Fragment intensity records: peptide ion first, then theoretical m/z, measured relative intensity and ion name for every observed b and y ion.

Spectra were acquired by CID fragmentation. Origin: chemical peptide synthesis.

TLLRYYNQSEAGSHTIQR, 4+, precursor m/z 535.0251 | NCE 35
- 175.1190   1 (y1)
- 215.1390   24 (b2)
- 242.6657   1 (b4++)
- 247.8049   1 (y6+++)
- 259.1583   1 (y4++)
- 290.4911   1 (y8+++)
- 303.1775   1 (y2)
- 324.1974   1 (b5++)
- 328.2231   4 (b3)
- 333.5053   1 (y9+++)
- 362.5160   2 (y10+++)
- 371.2037   1 (y6++)
- 399.7145   14 (y7++)
- 405.7291   9 (b6++)
- 416.2616   2 (y3)
- 435.2330   37 (y8++)
- 443.2165   6 (y12+++)
- 462.7505   7 (b7++)
- 484.3242   2 (b4)
- 497.5709   4 (y13+++)
- 499.7543   32 (y9++)
- 517.3093   14 (y4)
- 526.7798   100 (b8++)
- 540.9304   1 (b14+++)
- 543.2703   52 (y10++)
- 570.2958   12 (b9++)
- 607.2996   19 (y11++)
- 612.3076   1 (b16+++)
- 634.8171   3 (b10++)
- 647.3875   3 (b5)
- 654.3682   3 (y5)
- 664.3211   16 (y12++)
- 670.3357   2 (b11++)
- 679.3484   9 (y17+++)
- 741.4002   1 (y6)
- 742.3624   1 (b13++)
- 745.8528   3 (y13++)
- 798.4217   1 (y7)
- 810.4509   5 (b6)
- 810.8919   5 (b14++)
- 827.3844   1 (y14++)
- 861.4157   1 (b15++)
- 869.4588   1 (y8)
- 905.4350   1 (y15++)
- 924.4938   4 (b7)
- 961.9770   1 (y16++)
- 981.9871   1 (b17++)
- 1052.5524   2 (b8)
- 1085.5334   1 (y10)
- 1139.5844   1 (b9)

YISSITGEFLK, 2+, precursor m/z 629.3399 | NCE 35
- 260.1969   3 (y2)
- 277.1547   18 (b2)
- 297.1683   1 (y5++)
- 364.1867   6 (b3)
- 407.2653   2 (y3)
- 451.2187   6 (b4)
- 491.2662   4 (y9++)
- 536.3079   8 (y4)
- 547.8082   2 (y10++)
- 564.3028   16 (b5)
- 593.3293   11 (y5)
- 665.3505   2 (b6)
- 694.3770   62 (y6)
- 722.3719   1 (b7)
- 807.4611   15 (y7)
- 851.4146   2 (b8)
- 894.4931   15 (y8)
- 981.5251   100 (y9)
- 998.4829   8 (b9)
- 1094.6093   3 (y10)
- 1111.5670   18 (b10)

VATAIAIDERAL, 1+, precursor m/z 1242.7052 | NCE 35
- 359.2401   7 (y3)
- 456.2816   2 (b5)
- 488.2827   100 (y4)
- 527.3188   6 (b6)
- 603.3097   5 (y5)
- 640.4028   4 (b7)
- 716.3937   2 (y6)
- 755.4298   2 (b8)
- 787.4308   6 (y7)
- 884.4724   2 (b9)
- 900.5149   5 (y8)
- 971.5520   6 (y9)
- 1040.5735   53 (b10)
- 1072.5997   5 (y10)
- 1111.6106   18 (b11)
- 1143.6368   1 (y11)

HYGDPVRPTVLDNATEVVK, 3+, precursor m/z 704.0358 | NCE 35
- 246.1812   1 (y2)
- 285.6190   1 (b5++)
- 288.1736   1 (y5++)
- 301.1295   18 (b2)
- 335.1532   1 (b6++)
- 345.2496   2 (y3)
- 358.1510   1 (b3)
- 413.2037   4 (b7++)
- 438.2271   1 (y8++)
- 473.1779   33 (b4)
- 474.2922   10 (y4)
- 512.2540   1 (b9++)
- 561.7881   1 (b10++)
- 570.2307   1 (b5)
- 575.3399   3 (y5)
- 618.3302   12 (b11++)
- 643.3535   2 (y12++)
- 646.3770   3 (y6)
- 669.2991   3 (b6)
- 675.8437   15 (b12++)
- 721.4041   1 (y13++)
- 732.8651   2 (b13++)
- 760.4199   10 (y7)
- 768.3837   6 (b14++)
- 770.9383   1 (y14++)
- 819.4647   100 (y15++)
- 825.4002   1 (b7)
- 875.4469   5 (y8)
- 876.9781   8 (y16++)
- 883.4288   17 (b16++)
- 905.4889   71 (y17++)
- 932.9630   7 (b17++)
- 982.4973   8 (b18++)
- 987.0206   54 (y18++)
- 988.5309   2 (y9)
- 1023.5007   1 (b9)
- 1087.5994   1 (y10)
- 1122.5691   1 (b10)
- 1188.6471   1 (y11)
- 1235.6531   1 (b11)
- 1285.6998   3 (y12)
- 1350.6801   1 (b12)
- 1441.8009   1 (y13)
- 1464.7230   1 (b13)

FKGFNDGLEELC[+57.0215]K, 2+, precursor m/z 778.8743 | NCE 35
- 276.1707   15 (b2)
- 307.1435   13 (y2)
- 333.1921   4 (b3)
- 355.1689   1 (b6++)
- 383.6796   1 (b7++)
- 396.2020   1 (y6++)
- 420.2275   13 (y3)
- 424.7128   1 (y7++)
- 440.2216   1 (b8++)
- 480.2605   4 (b4)
- 482.2262   1 (y8++)
- 539.2477   1 (y9++)
- 549.2701   18 (y4)
- 569.2642   2 (b10++)
- 594.3035   4 (b5)
- 625.8062   3 (b11++)
- 641.2926   1 (y11++)
- 678.3127   17 (y5)
- 705.3401   29 (y12++)
- 705.8215   29 (b12++)
- 709.3304   42 (b6)
- 766.3519   1 (b7)
- 791.3968   3 (y6)
- 848.4182   71 (y7)
- 879.4359   7 (b8)
- 963.4452   20 (y8)
- 1008.4785   17 (b9)
- 1077.4882   34 (y9)
- 1137.5211   16 (b10)
- 1224.5565   12 (y10)
- 1250.6052   17 (b11)
- 1281.5780   100 (y11)
- 1409.6730   2 (y12)
- 1410.6359   11 (b12)

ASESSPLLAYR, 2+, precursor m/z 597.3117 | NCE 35
- 175.1190   1 (y1)
- 288.1190   3 (b3)
- 318.1974   1 (y5++)
- 338.1823   24 (y2)
- 366.7238   2 (y6++)
- 375.1510   5 (b4)
- 409.2194   34 (y3)
- 410.2398   5 (y7++)
- 453.7558   1 (y8++)
- 462.1831   17 (b5)
- 518.2771   12 (y9++)
- 522.3035   8 (y4)
- 559.2358   1 (b6)
- 561.7931   5 (y10++)
- 635.3875   2 (y5)
- 672.3199   3 (b7)
- 732.4403   100 (y6)
- 785.4039   11 (b8)
- 819.4723   24 (y7)
- 856.4411   11 (b9)
- 906.5043   27 (y8)
- 1019.5044   5 (b10)
- 1035.5470   6 (y9)
- 1122.5790   1 (y10)